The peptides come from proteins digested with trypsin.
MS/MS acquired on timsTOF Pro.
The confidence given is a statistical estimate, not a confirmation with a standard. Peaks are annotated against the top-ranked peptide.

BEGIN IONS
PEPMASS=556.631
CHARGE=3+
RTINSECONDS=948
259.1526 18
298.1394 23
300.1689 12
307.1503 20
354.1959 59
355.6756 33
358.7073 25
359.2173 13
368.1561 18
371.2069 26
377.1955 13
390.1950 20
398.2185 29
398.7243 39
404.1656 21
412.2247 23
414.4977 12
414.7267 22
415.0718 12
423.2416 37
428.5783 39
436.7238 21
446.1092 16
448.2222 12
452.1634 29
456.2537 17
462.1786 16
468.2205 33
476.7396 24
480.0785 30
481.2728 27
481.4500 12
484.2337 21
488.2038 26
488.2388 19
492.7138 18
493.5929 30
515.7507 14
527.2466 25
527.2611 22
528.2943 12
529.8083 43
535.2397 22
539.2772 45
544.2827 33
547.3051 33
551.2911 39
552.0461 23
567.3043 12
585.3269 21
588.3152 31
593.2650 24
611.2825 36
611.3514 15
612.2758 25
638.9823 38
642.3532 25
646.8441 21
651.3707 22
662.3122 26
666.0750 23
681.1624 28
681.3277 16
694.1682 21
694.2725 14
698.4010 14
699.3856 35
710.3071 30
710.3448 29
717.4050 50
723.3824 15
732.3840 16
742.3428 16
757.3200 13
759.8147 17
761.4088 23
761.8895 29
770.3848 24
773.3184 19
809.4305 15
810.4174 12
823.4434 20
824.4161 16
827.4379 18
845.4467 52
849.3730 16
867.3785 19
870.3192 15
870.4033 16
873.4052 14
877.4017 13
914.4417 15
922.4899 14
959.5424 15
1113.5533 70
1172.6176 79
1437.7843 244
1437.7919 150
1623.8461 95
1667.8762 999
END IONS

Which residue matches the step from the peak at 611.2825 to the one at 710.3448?
Between the peaks lies a gap of 99.0623, matching valine (V), for which the residue mass is 99.0684.

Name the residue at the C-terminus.
The residue is lysine (K).

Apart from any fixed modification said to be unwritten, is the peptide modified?
No.

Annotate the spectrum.
  390.1950 y3 +NEK
  358.7073 y6^2 +GIR
  845.4467 y7 +E
  1172.6176 y10 +DVL
  1437.7843 y12 +HK
  368.1561 b3 +TEH
  611.2825 b5 +KD
  710.3448 b6 +V
  355.6756 b6^2
  823.4434 b7 +L
  412.2247 b7^2
  476.7396 b8^2 +E
  528.2943 y4-H2O
  642.3532 y5-NH3
  698.4010 y6-H2O
  699.3856 y6-NH3
  827.4379 y7-H2O
  593.2650 b5-H2O
  468.2205 b8-NH3^2
  1667.8762 precursor
  456.2537 EGIR internal

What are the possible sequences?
{"TEHKDVLEGIRNEK": 0.99}